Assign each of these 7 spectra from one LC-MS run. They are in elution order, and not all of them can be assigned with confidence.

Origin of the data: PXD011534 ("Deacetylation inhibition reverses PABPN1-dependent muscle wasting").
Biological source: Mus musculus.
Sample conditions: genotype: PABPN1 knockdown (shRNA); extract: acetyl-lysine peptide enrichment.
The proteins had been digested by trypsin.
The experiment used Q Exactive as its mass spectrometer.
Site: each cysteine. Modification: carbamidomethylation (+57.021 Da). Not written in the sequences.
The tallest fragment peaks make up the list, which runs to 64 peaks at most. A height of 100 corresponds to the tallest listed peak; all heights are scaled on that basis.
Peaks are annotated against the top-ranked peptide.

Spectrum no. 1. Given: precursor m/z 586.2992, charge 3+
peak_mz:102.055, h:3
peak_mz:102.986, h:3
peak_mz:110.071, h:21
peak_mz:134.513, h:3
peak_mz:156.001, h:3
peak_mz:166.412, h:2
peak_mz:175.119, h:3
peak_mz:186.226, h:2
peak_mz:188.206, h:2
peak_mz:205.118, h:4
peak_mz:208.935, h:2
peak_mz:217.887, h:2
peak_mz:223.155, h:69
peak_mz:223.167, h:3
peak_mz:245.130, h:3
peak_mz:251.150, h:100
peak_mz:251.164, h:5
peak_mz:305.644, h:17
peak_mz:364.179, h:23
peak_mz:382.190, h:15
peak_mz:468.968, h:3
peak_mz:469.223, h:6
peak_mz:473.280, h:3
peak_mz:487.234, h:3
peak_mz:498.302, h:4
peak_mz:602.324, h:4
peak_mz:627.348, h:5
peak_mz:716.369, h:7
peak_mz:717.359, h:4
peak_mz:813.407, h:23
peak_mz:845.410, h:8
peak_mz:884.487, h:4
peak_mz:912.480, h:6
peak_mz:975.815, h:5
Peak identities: {"y1 +R": 175.119, "y3 +QK[+42.0106]": 473.280, "y4 +E": 602.324, "y5 +N": 716.369, "y6 +E": 845.410, "b4": 498.302, "b5 +E": 627.348, "b7 +GE": 813.407, "b8 +V": 912.480, "a8": 884.487, "imm(E)": 102.055}
Match: VRELEGEVENEQK[+42.0106]R, 0.99
Chemical formula: C72H121N23O28
Calculated monoisotopic mass: 1755.8751 Da
Precursor mass error: +0.4 ppm
Intensity explained: 19%
Measured neutral mass: 1755.876 Da

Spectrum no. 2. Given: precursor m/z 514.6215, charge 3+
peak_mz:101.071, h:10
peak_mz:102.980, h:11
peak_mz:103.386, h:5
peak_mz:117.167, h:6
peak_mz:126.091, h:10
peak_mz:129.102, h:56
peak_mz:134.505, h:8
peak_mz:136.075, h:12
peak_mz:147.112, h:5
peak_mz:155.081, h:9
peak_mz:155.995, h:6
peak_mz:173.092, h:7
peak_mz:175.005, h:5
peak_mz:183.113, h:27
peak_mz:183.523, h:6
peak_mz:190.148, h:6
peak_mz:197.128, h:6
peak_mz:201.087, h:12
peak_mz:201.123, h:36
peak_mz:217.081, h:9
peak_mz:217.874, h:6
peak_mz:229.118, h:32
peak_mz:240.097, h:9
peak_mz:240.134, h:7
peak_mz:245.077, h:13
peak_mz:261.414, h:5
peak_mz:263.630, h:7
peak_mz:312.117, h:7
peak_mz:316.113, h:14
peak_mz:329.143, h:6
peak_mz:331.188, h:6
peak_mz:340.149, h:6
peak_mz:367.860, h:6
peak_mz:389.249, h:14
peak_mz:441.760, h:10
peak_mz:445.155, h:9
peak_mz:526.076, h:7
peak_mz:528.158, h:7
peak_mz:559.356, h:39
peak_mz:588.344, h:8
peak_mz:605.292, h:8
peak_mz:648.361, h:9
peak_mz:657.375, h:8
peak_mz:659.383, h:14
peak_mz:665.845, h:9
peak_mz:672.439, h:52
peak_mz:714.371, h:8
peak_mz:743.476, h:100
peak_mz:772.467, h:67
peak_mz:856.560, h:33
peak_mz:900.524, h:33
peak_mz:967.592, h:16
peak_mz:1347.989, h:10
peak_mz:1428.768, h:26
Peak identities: {"y1 +K": 147.112, "y4 +GGK": 389.249, "y5 +K[+42.0106]": 559.356, "y6 +L": 672.439, "y7 +A": 743.476, "y8 +L": 856.560, "y12++": 657.375, "y13 +D": 1428.768, "b2 +LD": 229.118, "y1-H2O": 129.102, "y9-NH3": 967.592, "b3-H2O": 340.149, "a2": 201.123, "internal EA-CO": 173.092, "internal EA": 201.087, "internal DE-CO": 217.081, "internal DE": 245.077, "internal DEA": 316.113, "internal AEQ": 329.143, "internal DEAE": 445.155, "imm(Q)": 101.071, "imm(K(ac)-NH3)": 126.091}
Match: LDEAEQLALK[+42.0106]GGKK, 0.50; LDEAEQIALK[+42.0106]GGKK, 0.50
These differ only by I and L, which have the same mass.
Measured neutral mass: 1540.843 Da

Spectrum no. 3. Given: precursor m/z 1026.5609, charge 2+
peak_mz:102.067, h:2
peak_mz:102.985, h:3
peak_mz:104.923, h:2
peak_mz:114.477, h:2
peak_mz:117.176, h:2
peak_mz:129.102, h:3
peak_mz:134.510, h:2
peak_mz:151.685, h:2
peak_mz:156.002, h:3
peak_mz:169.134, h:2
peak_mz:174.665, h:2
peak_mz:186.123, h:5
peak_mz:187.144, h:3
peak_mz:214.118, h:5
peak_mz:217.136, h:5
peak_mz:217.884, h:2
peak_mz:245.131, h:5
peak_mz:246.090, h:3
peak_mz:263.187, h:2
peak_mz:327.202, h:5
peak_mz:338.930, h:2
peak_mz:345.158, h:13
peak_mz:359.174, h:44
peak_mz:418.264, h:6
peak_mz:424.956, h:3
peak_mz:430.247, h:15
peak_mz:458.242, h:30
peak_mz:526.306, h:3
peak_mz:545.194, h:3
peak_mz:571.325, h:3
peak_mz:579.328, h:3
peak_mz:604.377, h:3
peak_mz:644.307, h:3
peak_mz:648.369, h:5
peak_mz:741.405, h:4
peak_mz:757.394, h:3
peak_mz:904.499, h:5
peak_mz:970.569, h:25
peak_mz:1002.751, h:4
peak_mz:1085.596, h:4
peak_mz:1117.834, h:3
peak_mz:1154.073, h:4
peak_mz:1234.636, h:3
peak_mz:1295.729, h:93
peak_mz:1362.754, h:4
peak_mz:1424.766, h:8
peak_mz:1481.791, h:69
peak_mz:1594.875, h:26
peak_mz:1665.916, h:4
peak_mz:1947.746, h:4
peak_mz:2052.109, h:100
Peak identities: {"y3 +K[+42.0106]TK": 418.264, "y8": 970.569, "y9 +D": 1085.596, "y11 +PI": 1295.729, "y11++": 648.369, "y12 +E": 1424.766, "y13 +G": 1481.791, "y13++": 741.405, "y14 +I": 1594.875, "y16++ +NV": 904.499, "b2 +IM": 245.131, "b3 +N": 359.174, "b4 +V": 458.242, "b5 +I": 571.325, "b7 +GE": 757.394, "y1-H2O": 129.102, "a2": 217.136, "a4": 430.247, "p": 2052.109, "internal NV-CO": 186.123, "internal NV": 214.118, "internal MN": 246.090, "internal NVI": 327.202, "internal MNV": 345.158}
Match: IMNVIGEPIDERGPIK[+42.0106]TK, 0.95
Chemical formula: C90H154N24O28S
Calculated monoisotopic mass: 2051.1085 Da
Precursor mass error: -0.6 ppm
Intensity explained: 86%
Measured neutral mass: 2051.107 Da

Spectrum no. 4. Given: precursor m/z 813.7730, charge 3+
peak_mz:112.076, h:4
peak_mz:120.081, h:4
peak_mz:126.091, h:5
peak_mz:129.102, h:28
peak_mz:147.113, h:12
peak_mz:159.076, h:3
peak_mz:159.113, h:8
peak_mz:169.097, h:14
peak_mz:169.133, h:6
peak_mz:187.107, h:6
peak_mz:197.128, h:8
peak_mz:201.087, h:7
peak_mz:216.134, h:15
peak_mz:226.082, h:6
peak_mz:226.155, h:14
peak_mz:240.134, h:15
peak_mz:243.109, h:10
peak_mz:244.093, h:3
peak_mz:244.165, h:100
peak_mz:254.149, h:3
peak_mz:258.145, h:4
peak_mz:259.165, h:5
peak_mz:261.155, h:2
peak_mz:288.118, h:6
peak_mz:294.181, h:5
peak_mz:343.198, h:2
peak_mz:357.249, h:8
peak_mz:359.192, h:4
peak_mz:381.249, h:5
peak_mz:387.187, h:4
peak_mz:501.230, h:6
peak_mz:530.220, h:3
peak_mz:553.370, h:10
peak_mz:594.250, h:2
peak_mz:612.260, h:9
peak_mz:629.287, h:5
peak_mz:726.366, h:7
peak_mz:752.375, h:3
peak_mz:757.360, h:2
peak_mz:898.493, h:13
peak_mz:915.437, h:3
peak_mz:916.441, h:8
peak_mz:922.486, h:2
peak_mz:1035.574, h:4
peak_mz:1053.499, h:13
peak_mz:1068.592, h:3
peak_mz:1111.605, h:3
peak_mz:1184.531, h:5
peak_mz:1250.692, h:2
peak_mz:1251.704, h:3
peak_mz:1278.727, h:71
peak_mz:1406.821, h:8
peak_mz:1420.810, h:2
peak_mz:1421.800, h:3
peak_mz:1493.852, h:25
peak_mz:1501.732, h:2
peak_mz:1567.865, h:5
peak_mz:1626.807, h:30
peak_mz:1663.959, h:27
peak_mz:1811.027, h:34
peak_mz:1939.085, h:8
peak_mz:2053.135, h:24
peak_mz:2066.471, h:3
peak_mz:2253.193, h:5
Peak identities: {"y1 +K": 147.113, "y2 +P": 244.165, "y3 +I": 357.249, "y5 +PV": 553.370, "y8 +SEE": 898.493, "y9 +K[+42.0106]": 1068.592, "y11 +PL": 1278.727, "y12 +K": 1406.821, "y13 +S": 1493.852, "y15 +GI": 1663.959, "y16 +F": 1811.027, "y17 +Q": 1939.085, "y18 +N": 2053.135, "y20 +AE": 2253.193, "b2 +VS": 187.107, "b3 +A": 258.145, "b4 +E": 387.187, "b5 +N": 501.230, "b6 +Q": 629.287, "y1-H2O": 129.102, "y2-H2O": 226.155, "b2-H2O": 169.097, "b3-H2O": 240.134, "b6-NH3": 612.260, "a2": 159.113, "a4": 359.192, "internal SA": 159.076, "internal PV-CO": 169.133, "internal PV": 197.128, "internal AE": 201.087, "internal SK": 216.134, "internal EN-H2O": 226.082, "internal NQ": 243.109, "internal EN": 244.093, "internal SAE": 288.118, "internal PLK[+42.0106]": 381.249, "internal PLK[+42.0106]SEE": 726.366, "imm(F)": 120.081, "imm(K(ac)-NH3)": 126.091}
Match: VSAENQFGISKPLK[+42.0106]SEEPVIPK, 0.99
Chemical formula: C110H179N27O35
Calculated monoisotopic mass: 2438.3057 Da
Precursor mass error: -3.5 ppm
Intensity explained: 82%
Measured neutral mass: 2438.297 Da

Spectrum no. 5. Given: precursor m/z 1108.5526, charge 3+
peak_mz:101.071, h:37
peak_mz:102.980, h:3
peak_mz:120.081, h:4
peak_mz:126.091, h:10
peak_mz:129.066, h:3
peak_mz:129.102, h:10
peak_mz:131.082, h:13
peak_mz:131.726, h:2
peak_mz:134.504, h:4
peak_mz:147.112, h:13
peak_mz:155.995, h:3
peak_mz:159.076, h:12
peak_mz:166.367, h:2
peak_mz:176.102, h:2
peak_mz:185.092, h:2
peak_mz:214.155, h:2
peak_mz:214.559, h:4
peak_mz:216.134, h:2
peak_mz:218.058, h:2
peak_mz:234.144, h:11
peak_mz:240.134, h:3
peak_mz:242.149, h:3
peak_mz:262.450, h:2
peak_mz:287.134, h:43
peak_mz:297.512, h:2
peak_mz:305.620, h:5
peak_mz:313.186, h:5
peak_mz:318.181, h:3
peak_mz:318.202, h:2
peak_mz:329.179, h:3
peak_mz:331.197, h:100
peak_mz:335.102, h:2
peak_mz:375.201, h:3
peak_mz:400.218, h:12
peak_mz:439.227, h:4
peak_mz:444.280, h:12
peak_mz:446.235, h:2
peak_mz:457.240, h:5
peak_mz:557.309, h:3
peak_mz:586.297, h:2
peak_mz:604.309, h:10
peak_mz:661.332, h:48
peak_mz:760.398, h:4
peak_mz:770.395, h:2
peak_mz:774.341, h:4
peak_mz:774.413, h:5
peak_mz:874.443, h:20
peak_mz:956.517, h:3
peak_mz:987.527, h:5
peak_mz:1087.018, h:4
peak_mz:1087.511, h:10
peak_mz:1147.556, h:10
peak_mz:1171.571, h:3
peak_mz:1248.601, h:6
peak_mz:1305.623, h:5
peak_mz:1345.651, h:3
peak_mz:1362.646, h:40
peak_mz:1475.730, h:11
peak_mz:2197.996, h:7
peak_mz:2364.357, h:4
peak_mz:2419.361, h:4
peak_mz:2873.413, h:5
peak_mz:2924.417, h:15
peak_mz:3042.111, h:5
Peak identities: {"y1 +K": 147.112, "y2 +S": 234.144, "y3 +P": 331.197, "y4 +I": 444.280, "y6 +GC": 661.332, "y7 +V": 760.398, "y8 +N": 874.443, "y9 +L": 987.527, "y10 +C": 1147.556, "y11 +T": 1248.601, "y12 +G": 1305.623, "y13 +G": 1362.646, "y14 +L": 1475.730, "y26": 2924.417, "b2 +SA": 159.076, "b3 +Q": 287.134, "b4 +L": 400.218, "b5 +G": 457.240, "b6 +F": 604.309, "b7 +K[+42.0106]": 774.413, "y1-H2O": 129.102, "y2-H2O": 216.134, "y3-H2O": 313.186, "b5-H2O": 439.227, "b6-H2O": 586.297, "b9-H2O": 956.517, "a2": 131.082, "internal PS": 185.092, "internal QL-CO": 214.155, "internal GC": 218.058, "internal QL": 242.149, "internal FK[+42.0106]": 318.181, "internal TLGG": 329.179, "internal GFK[+42.0106]": 375.201, "imm(Q)": 101.071, "imm(F)": 120.081, "imm(K(ac)-NH3)": 126.091}
Match: SAQLGFK[+42.0106]TVCIEKNETLGGTCLNVGCIPSK, 0.99
Chemical formula: C141H235N39O47S3
Calculated monoisotopic mass: 3322.6360 Da
Precursor mass error: +0.0 ppm
Intensity explained: 84%
Measured neutral mass: 3322.636 Da

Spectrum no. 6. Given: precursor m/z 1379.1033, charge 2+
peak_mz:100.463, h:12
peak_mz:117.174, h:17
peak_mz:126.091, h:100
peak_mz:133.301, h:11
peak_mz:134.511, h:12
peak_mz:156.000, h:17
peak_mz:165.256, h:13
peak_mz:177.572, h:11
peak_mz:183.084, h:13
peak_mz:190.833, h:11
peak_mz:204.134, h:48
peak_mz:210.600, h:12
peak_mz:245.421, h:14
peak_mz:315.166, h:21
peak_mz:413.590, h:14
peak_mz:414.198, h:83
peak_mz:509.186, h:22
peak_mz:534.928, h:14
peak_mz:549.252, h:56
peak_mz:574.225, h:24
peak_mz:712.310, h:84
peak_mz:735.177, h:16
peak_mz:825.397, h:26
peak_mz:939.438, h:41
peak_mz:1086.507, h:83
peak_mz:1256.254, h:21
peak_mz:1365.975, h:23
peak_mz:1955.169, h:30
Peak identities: {"y2 +GK": 204.134, "y5 +SEE": 549.252, "y6 +Y": 712.310, "y7 +L": 825.397, "y8 +N": 939.438, "y9 +F": 1086.507, "b3 +NEK[+42.0106]": 414.198, "b4 +C": 574.225, "y3-H2O": 315.166, "internal YSEE": 509.186, "imm(K(ac)-NH3)": 126.091}
Match: NEK[+42.0106]CNENYTTDFIFNLYSEEGK, 0.90
Chemical formula: C120H173N29O44S
Calculated monoisotopic mass: 2756.1912 Da
Precursor mass error: +0.3 ppm
Intensity explained: 69%
Measured neutral mass: 2756.192 Da

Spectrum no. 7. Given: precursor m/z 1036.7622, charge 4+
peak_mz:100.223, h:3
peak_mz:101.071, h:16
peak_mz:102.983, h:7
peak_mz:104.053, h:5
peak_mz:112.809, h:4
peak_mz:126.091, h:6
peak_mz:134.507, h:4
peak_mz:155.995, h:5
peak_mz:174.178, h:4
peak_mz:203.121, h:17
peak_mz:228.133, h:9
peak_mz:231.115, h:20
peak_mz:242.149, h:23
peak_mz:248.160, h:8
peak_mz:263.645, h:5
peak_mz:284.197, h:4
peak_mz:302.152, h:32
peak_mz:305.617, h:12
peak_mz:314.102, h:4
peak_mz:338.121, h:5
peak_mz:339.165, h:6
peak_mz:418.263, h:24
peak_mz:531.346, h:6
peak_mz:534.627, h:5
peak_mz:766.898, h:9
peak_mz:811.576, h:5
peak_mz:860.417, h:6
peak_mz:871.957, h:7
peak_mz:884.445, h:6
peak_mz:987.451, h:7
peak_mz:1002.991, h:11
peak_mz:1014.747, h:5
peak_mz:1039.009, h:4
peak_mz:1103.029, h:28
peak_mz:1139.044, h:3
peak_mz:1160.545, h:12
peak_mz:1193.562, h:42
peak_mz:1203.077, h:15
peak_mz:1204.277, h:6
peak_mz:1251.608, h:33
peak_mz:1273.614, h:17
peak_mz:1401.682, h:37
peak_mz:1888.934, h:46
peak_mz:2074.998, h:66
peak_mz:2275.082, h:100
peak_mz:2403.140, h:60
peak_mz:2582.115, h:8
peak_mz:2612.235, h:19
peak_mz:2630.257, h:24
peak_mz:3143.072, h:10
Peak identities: {"y2 +TK": 248.160, "y3 +K[+42.0106]": 418.263, "y4 +I": 531.346, "y16": 1888.934, "y18 +AD": 2074.998, "y20 +AE": 2275.082, "y21 +Q": 2403.140, "y22++ +V": 1251.608, "y23 +Q": 2630.257, "b2 +MV": 231.115, "b3 +A": 302.152, "b10": 1160.545, "b11 +L": 1273.614, "b12 +Q": 1401.682, "b24": 2612.235, "y21-NH3++": 1193.562, "a2": 203.121, "internal QV": 228.133, "internal LQ": 242.149, "internal IK[+42.0106]": 284.197, "imm(Q)": 101.071, "imm(M)": 104.053, "imm(K(ac)-NH3)": 126.091}
Match: MVALMQEKNDLQLQVQAEADGLADAEERCDQLIK[+42.0106]TK, 0.90
Chemical formula: C173H291N49O62S3
Calculated monoisotopic mass: 4143.0286 Da
Precursor mass error: -2.2 ppm
Intensity explained: 76%
Measured neutral mass: 4143.020 Da